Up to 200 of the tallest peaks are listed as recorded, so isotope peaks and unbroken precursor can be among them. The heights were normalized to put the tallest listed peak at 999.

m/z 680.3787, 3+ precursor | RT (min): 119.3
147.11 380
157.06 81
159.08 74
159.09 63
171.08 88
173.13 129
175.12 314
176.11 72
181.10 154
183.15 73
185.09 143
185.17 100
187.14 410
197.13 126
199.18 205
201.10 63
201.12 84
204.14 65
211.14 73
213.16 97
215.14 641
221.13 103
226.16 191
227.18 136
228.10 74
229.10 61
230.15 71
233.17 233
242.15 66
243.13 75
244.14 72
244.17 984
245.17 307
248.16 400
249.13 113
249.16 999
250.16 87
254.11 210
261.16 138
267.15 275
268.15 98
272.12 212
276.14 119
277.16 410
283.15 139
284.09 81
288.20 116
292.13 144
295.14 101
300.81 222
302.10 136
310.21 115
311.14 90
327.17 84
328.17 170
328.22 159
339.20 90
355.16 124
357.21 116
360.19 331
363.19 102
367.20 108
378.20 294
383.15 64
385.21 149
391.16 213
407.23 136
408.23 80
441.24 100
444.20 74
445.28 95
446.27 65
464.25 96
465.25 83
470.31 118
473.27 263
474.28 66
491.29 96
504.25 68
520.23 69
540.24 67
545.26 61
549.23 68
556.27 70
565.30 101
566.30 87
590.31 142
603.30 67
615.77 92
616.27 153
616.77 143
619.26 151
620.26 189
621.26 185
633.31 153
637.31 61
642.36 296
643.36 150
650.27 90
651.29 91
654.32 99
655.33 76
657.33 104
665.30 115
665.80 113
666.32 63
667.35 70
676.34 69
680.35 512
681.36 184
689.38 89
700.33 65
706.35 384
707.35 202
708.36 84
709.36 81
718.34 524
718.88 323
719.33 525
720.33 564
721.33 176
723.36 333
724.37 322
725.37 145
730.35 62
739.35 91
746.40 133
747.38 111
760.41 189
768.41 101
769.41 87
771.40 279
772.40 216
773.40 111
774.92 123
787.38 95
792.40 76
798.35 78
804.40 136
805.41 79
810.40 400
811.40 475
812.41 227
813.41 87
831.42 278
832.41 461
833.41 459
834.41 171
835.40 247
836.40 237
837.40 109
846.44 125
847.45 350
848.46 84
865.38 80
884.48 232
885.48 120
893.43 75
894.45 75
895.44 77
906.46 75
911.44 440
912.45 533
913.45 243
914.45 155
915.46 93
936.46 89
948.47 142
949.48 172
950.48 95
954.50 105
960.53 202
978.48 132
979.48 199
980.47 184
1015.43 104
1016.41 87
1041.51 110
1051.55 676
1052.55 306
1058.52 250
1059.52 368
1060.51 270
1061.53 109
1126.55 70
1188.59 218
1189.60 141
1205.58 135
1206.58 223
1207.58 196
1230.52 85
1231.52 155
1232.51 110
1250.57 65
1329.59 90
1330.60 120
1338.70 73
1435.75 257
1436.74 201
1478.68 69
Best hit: YITLLPSSLPH(cam)AVVQDTK (0.70)
Fragment assignments: 147.11 y1, 230.15 y2-18, 248.16 y2, 249.16 a2, 250.16 a2+i, 277.16 b2, 360.19 b3-18, 363.19 y3, 378.20 b3, 473.27 b4-18, 474.28 b4-18+i, 491.29 b4, 590.31 y5, 689.38 y6, 760.41 y7, 774.92 y14(2+), 954.50 y8, 1051.55 y9, 1052.55 y9+i, 1338.70 y12, 1435.75 y13

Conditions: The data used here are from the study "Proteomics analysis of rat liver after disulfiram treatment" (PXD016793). Source species: Rattus norvegicus. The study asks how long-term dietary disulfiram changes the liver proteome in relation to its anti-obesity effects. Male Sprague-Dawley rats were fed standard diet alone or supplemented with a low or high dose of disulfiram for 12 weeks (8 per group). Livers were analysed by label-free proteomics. Experimental condition: strain: Sprague-Dawley; material: liver; treatment: disulfiram; dose: 100 mg/kg body weight; medium: standard diet; time: 12 weeks. Digestion enzyme: trypsin. The measurements used Q Exactive as the mass spectrometer and HCD for fragmentation.